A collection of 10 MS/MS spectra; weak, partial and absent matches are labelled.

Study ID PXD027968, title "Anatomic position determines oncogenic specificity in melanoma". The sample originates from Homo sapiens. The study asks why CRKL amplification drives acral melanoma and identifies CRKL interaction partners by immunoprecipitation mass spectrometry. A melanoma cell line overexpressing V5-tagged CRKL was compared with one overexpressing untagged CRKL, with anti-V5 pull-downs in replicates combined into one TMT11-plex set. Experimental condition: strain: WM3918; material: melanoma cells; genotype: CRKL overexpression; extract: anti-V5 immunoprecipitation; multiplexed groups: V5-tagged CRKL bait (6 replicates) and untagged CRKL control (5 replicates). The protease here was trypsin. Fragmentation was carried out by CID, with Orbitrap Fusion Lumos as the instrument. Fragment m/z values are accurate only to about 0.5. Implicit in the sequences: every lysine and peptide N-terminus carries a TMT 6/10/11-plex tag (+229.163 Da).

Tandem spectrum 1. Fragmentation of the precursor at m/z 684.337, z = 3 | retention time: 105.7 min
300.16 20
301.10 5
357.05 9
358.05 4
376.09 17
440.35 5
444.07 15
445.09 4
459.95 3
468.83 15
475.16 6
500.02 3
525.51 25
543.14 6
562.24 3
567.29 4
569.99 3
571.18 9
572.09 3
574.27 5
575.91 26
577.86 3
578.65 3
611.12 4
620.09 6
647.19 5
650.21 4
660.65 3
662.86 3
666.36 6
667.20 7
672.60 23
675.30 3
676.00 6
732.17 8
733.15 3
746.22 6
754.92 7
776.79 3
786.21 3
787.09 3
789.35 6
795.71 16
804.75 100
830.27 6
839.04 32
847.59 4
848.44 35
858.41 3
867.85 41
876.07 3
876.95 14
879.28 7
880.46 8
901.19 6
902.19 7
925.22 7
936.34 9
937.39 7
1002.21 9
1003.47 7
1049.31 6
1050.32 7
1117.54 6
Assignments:
300.16,y3 +PPS
357.05,y4 +G
444.07,y5 +S
543.14,y6 +V
786.21,y8 +DQ
901.19,y9 +D
1002.21,y10 +T
574.27,b3 +NVM
732.17,b5 +SA
879.28,b6 +F
936.34,b7 +G
468.83,b7++
1049.31,b8 +L
525.51,b8++
575.91,b9++ +T
804.75,b13++
839.04,b14-H2O++
445.09,y5 isotope
733.15,b5 isotope
Possible sequences:
1) NVMSAFGLTDDQVSGPPS (90%)
Formula: C85[13C]4H140N21[15N]O31S
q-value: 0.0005
Protein match: Protein TFG (TFG, Q92734)
Location: 180-197

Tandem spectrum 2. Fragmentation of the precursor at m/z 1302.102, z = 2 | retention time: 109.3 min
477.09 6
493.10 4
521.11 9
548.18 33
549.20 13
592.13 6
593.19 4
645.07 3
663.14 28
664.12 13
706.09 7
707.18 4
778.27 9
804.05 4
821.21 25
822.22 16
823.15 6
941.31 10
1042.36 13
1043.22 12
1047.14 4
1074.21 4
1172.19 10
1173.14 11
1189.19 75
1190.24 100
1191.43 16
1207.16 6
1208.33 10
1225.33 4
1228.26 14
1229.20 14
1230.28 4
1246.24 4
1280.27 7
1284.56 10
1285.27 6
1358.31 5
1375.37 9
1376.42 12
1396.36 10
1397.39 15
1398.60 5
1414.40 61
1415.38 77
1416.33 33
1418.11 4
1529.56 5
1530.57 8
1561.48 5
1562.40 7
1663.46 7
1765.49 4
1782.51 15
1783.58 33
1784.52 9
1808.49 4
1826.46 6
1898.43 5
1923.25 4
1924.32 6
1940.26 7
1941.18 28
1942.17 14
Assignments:
477.09,y2 +TK
548.18,y3 +A
663.14,y4 +D
778.27,y5 +D
941.31,y6 +Y
1042.36,y7 +T
1414.40,y10 +GEW
1529.56,y11 +D
1782.51,y14 +N(-nh3)GV
521.11,b2 +QY
592.13,b3 +A
706.09,b4 +N
821.21,b5 +D
1074.21,b8 +N(-nh3)GV
1189.19,b9 +D
1246.24,b10 +G
1375.37,b11 +E
1561.48,b12 +W
645.07,y4-H2O
1396.36,y10-H2O
1397.39,y10-NH3
1765.49,y14-NH3
804.05,b5-NH3
1172.19,b9-NH3
1229.20,b10-NH3
1358.31,b11-NH3
1808.49,b14-NH3
493.10,a2
1228.26,y8 or b10-H2O
549.20,y3 isotope
664.12,y4 isotope
707.18,b4 isotope
822.22,b5 isotope
1230.28,b10-NH3 isotope
Possible sequences:
1) QYANDN(-nh3)GVDGEWTYDDATK (70%)

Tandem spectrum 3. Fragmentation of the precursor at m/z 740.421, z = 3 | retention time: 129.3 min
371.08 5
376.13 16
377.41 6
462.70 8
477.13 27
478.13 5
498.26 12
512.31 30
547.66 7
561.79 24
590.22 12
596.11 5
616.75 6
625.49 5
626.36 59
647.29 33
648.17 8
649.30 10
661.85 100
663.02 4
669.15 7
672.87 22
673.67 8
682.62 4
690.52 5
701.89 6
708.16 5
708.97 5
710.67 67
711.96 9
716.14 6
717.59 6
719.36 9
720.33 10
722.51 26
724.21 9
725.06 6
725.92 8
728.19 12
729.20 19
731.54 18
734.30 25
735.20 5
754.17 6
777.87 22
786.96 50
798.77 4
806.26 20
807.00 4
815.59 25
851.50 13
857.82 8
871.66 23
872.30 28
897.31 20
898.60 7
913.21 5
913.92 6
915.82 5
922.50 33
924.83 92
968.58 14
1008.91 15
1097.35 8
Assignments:
376.13,y1 +K
477.13,y2 +T
590.22,y3 +L
647.29,y4 +G
734.30,y5 +S
897.31,y6 +Y
968.58,y7 +A
1097.35,y8 +E
754.17,b4
462.70,b6++ +LG
512.31,b7++ +V
561.79,b8++ +V
626.36,b9++ +E
661.85,b10++ +A
786.96,b12++ +YS
815.59,b13++ +G
872.30,b14++ +L
922.50,b15++ +T
777.87,b12-H2O++
806.26,b13-H2O++
478.13,y2 isotope
735.20,y5 isotope
Possible sequences:
1) Q(-nh3)LYHLGVVEAYSGLTK (70%)

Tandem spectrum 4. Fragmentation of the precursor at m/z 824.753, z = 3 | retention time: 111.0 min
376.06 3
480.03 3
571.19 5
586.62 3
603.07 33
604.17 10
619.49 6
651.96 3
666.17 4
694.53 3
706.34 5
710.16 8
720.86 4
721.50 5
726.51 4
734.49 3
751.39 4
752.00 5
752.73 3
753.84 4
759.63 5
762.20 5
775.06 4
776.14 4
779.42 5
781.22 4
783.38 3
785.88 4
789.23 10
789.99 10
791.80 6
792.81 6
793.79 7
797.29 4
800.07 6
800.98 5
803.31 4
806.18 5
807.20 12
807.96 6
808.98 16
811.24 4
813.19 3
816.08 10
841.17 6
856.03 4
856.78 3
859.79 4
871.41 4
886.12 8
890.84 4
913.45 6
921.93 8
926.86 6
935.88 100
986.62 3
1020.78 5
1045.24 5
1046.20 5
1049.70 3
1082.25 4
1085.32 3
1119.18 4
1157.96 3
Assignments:
603.07,y6
571.19,b3 +FPP
808.98,b15++
935.88,b18++ +PGV
604.17,y6 isotope
Possible sequences:
1) FPPLGGGGGIGYEANPGVPPATMS (60%)

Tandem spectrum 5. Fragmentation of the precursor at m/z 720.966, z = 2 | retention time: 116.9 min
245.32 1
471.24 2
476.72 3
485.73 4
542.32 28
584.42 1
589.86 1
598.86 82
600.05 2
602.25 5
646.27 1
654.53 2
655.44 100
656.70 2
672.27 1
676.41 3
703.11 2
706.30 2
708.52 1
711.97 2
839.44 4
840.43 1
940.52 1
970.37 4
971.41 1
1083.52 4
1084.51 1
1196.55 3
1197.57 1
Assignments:
471.24,y4
602.25,b4
970.37,b8
1083.52,b9 +L
542.32,b9++
1196.55,b10 +I
711.97,precursor-H2O++
971.41,b8 isotope
1084.51,b9 isotope
1197.57,b10 isotope
Possible sequences:
1) ASITPGTILIIL (90%)
Formula: C65[13C]4H122N13[15N]O18
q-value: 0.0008
Protein match: Large ribosomal subunit protein eL6 (RPL6, Q02878)
Location: 142-153

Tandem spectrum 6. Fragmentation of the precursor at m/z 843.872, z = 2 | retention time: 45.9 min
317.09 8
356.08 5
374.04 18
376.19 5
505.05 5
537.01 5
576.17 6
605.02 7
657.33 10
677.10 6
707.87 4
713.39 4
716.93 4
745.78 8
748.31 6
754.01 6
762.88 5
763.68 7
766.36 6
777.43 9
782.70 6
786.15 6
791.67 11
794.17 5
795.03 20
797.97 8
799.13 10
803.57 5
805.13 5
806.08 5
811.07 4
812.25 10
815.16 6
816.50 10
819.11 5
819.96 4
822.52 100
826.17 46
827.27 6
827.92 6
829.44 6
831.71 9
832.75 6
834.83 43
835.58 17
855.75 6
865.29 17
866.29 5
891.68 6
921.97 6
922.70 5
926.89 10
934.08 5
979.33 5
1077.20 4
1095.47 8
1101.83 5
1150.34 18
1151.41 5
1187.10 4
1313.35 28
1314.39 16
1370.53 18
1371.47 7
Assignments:
317.09,y4
374.04,y5 +G
537.01,y6 +Y
822.52,y10
605.02,b4
865.29,b6 +PY
979.33,b8 +GG
1150.34,b10 +GN
1313.35,b11 +Y
1370.53,b12 +G
356.08,y5-H2O
748.31,y9-NH3
805.13,y10-NH3
834.83,precursor-H2O++
866.29,b6 isotope
1151.41,b10 isotope
1314.39,b11 isotope
1371.47,b12 isotope
Possible sequences:
1) NM(ox)GGPYGGGNYGPGGS (85%)
Formula: C68[13C]4H104N19[15N]O25S
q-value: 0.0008
Protein match: Heterogeneous nuclear ribonucleoproteins A2/B1 (HNRNPA2B1, P22626)
Location: 326-341

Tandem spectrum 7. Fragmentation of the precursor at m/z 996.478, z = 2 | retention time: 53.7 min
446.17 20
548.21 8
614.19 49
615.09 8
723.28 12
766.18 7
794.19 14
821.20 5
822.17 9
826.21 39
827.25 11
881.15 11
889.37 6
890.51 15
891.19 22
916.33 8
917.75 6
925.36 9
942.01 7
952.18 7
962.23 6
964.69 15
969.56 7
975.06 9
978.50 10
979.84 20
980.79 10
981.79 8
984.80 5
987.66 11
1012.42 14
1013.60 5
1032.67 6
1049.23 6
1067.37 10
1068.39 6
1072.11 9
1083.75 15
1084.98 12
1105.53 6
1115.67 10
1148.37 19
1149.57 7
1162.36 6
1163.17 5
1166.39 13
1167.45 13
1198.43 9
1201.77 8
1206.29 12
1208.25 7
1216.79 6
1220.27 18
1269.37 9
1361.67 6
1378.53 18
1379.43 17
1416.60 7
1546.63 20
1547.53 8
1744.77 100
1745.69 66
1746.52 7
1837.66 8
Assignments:
614.19,y6
826.21,y8 +PD
925.36,y9 +V
1012.42,y10 +S
1198.43,y12 +SV
1269.37,y13 +A
1546.63,y15 +YN
446.17,b2 +TD
723.28,b4 +YN
794.19,b5 +A
1067.37,b8 +SVS
1166.39,b9 +V
1378.53,b11 +PD
962.23,b7-H2O
1361.67,b11-NH3
766.18,a5
987.66,precursor-H2O++
615.09,y6 isotope
827.25,y8 isotope
1013.60,y10 isotope
1068.39,b8 isotope
1379.43,b11 isotope
1547.53,y15 isotope
Possible sequences:
1) TDYNASVSVPDSSGPE(-h2o)R (45%)
2) TDYNASVSVPDSS(-h2o)GPER (20%)
3) TDYNASVSVPDS(-h2o)SGPER (20%)
These differ only in where the modification sits.
Protein match: Heterogeneous nuclear ribonucleoprotein K (HNRNPK, P61978)
Location: 70-86

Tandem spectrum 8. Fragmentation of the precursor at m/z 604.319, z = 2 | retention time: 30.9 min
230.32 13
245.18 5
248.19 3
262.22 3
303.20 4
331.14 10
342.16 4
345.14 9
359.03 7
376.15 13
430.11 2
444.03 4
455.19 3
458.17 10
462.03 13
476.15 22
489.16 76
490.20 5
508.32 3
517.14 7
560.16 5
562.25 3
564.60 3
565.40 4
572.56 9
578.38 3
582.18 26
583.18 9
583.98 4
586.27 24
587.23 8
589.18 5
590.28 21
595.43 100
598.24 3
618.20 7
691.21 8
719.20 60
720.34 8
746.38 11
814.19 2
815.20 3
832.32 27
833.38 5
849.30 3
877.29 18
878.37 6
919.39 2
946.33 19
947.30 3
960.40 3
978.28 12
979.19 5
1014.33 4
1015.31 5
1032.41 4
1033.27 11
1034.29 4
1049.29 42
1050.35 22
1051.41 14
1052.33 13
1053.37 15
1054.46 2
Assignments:
376.15,y3 +NSR
489.16,y4 +L
618.20,y5 +E
746.38,y6 +Q
877.29,y7 +M
331.14,b1 +T
462.03,b2 +M
590.28,b3 +Q
719.20,b4 +E
832.32,b5 +L
946.33,b6 +N
1033.27,b7 +S
359.03,y3-NH3
815.20,b5-NH3
1015.31,b7-H2O
303.20,a1
562.25,a3
691.21,a4
595.43,precursor-H2O++
490.20,y4 isotope
720.34,b4 isotope
833.38,b5 isotope
878.37,y7 isotope
947.30,b6 isotope
1034.29,b7 isotope
Possible sequences:
1) TMQELNSR (99%)
Formula: C46[13C]4H87N14[15N]O17S
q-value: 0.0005
Protein match: Keratin, type I cytoskeletal 9 (KRT9, P35527)
Location: 156-163

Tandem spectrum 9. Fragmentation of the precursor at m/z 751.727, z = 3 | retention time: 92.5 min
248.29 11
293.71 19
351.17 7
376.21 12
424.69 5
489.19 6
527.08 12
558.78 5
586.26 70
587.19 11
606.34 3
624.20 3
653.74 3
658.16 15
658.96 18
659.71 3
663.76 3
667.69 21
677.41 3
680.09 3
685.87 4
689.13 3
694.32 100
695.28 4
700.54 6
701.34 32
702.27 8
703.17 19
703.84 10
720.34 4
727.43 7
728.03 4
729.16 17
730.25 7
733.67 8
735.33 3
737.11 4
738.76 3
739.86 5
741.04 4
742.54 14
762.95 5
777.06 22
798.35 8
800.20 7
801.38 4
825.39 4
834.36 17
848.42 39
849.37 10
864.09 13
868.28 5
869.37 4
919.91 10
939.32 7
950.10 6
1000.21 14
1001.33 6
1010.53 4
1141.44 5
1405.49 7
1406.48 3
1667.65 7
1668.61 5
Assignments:
376.21,y1 +K
489.19,y2 +L
586.26,y3 +P
293.71,y3++
701.34,y4 +D
351.17,y4++
848.42,y5 +F
424.69,y5++
558.78,b9++
624.20,b10++ +M
667.69,b11++ +S
1405.49,b12 +A
703.17,b12++
777.06,b13++ +F
1667.65,b14 +D
834.36,b14++
939.32,b16++ +PL
658.96,b11-H2O++
694.32,b12-H2O++
825.39,b14-H2O++
587.19,y3 isotope
702.27,y4 isotope
849.37,y5 isotope
1406.48,b12 isotope
1668.61,b14 isotope
Possible sequences:
1) Q(-nh3)STQVMAASMSAFDPLK (20%)
2) QSTQ(-nh3)VMAASMSAFDPLK (20%)
These differ only in where the modification sits.

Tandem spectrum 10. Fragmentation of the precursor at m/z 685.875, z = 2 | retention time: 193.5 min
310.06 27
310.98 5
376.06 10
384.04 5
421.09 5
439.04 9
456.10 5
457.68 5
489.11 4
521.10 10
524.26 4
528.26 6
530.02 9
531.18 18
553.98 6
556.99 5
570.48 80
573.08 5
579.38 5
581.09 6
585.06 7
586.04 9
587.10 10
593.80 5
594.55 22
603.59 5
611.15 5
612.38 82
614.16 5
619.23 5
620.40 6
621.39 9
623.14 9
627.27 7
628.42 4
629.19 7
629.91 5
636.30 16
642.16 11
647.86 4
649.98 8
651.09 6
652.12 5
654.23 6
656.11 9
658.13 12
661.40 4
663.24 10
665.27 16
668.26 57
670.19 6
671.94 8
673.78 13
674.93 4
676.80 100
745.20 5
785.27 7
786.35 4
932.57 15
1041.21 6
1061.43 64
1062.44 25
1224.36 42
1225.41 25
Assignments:
310.06,y2 +YQ
439.04,y3 +E
586.04,y4 +F
456.10,b2 +LL
932.57,b6
1061.43,b7 +E
1224.36,b8 +Y
421.09,y3-H2O
670.19,y5-NH3
676.80,precursor-H2O++
1062.44,b7 isotope
1225.41,b8 isotope
Possible sequences:
1) LLLDTFEYQ (95%)
Formula: C62[13C]4H100N11[15N]O19
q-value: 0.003
Protein match: Centromere protein V (CENPV, Q7Z7K6)
Location: 135-143